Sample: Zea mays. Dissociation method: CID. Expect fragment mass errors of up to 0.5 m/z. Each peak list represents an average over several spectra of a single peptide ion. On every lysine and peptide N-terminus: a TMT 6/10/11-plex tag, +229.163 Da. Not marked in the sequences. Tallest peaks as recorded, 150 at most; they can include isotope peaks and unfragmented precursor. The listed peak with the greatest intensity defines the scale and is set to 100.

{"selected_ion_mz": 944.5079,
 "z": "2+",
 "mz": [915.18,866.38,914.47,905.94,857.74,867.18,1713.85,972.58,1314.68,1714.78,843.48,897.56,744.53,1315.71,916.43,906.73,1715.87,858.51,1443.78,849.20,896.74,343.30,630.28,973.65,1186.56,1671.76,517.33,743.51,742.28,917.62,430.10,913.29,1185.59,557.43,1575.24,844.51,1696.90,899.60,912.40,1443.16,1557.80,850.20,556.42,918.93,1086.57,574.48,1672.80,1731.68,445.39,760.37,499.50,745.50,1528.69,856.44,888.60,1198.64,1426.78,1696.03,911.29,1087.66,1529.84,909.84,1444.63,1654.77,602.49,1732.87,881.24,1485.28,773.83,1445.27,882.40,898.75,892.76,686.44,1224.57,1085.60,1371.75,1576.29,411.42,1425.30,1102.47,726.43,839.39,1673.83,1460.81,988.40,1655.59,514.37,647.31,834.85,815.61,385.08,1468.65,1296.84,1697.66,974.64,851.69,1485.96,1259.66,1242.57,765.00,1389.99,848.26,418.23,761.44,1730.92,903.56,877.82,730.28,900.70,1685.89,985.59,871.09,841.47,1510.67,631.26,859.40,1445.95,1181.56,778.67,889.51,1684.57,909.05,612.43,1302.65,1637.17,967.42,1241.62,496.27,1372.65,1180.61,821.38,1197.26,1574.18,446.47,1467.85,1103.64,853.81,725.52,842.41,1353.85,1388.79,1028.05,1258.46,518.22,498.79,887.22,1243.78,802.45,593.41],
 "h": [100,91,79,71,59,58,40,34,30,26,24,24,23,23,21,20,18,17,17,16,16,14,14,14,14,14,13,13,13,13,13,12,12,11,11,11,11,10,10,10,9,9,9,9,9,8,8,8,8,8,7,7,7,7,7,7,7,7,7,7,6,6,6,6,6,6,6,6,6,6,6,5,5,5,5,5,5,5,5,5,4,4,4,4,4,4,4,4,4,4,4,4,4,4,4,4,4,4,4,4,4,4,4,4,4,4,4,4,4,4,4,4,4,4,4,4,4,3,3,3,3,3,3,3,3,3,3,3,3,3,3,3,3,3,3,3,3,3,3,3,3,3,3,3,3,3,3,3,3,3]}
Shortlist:
#1 LSSINVENVEENRR	99%
Mods: only the fixed ones
Molecular formula: C75[13C]4H135N24[15N]O28
Theoretical neutral mass: 1887.0013 Da
Protein: Fructose-bisphosphate aldolase, cytoplasmic isozyme (P08440)
Residues: 40-53
Residues the ladder does not order: I4-N5
Peaks accounted for:
y(3) 445.39
y(4) 574.48
y(6) 802.45
y(7) 916.43
y(11) 1371.75
b(1) 343.30
b(3) 517.33
b(5) 744.53
b(6) 843.48
b(7) 972.58
b(8) 1086.57
b(9) 1185.59
b(10) 1314.68
b(11) 1443.78
b(12) 1557.80
b(13) 1713.85
b(13)^2+ 857.74
y(13)-NH3 1528.69
b(4)-H2O 612.43
b(5)-H2O 726.43
b(11)-NH3 1426.78
b(13)-NH3 1696.90
a(13) 1685.89
b(4) or y(10)^2+ 630.28
y(3) isotope 446.47
b(3) isotope 518.22
b(5) isotope 745.50
b(6) isotope 844.51
y(7) isotope 917.62
b(7) isotope 973.65
b(8) isotope 1087.66
b(10) isotope 1315.71
y(11) isotope 1372.65
b(11) isotope 1444.63
b(13) isotope 1714.78